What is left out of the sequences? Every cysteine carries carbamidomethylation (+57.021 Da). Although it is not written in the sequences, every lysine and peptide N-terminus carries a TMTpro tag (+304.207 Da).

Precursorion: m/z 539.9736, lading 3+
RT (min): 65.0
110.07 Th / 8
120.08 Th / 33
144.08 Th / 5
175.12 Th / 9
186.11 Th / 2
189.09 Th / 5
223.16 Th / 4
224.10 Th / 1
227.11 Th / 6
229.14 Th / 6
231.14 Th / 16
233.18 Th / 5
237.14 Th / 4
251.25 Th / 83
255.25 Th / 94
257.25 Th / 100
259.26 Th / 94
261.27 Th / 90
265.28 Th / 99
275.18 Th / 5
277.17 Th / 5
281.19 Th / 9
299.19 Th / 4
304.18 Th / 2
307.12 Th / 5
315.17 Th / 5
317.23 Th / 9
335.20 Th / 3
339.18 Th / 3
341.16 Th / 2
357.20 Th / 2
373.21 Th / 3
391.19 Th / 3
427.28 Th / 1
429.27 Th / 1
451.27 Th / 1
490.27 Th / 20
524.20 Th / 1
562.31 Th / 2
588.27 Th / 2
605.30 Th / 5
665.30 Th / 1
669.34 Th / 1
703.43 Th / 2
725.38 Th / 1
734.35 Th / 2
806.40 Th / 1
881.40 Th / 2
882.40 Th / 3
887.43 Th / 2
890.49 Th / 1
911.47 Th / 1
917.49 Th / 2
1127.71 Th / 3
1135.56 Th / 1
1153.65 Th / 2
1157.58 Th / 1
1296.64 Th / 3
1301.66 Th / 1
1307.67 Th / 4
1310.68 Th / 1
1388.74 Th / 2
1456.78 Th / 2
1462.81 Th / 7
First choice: KFEDVSER (prob. 90%)
PTMs: only the fixed ones
Formula: C59[13C]14H118N14[15N]4O22
Monoisotopic mass: 1616.9019 Da
Intensity explained: 9%
Bonds covered: 5 of 7
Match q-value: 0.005
Source protein: Glutathione synthetase (Gss, G3HAP7)
Residues: 238-245
Species: Cricetulus griseus
Interpreted peaks:
m/z 120.08: imm(F)
m/z 175.12: y1
m/z 391.19: y3
m/z 490.27: y4
m/z 588.27: y5-NH3
m/z 605.30: y5
m/z 881.40: y7

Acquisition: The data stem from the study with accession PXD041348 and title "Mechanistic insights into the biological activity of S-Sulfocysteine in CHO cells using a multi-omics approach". Sample organism: Cricetulus griseus. Sample details: run type: fraction series; strain: CHO-K1 GS; material: cells; extract: tryptic peptides, high pH reversed-phase fraction; fraction: fraction 3. Enzymatic digestion was performed using trypsin. Which instrument? timsTOF Pro.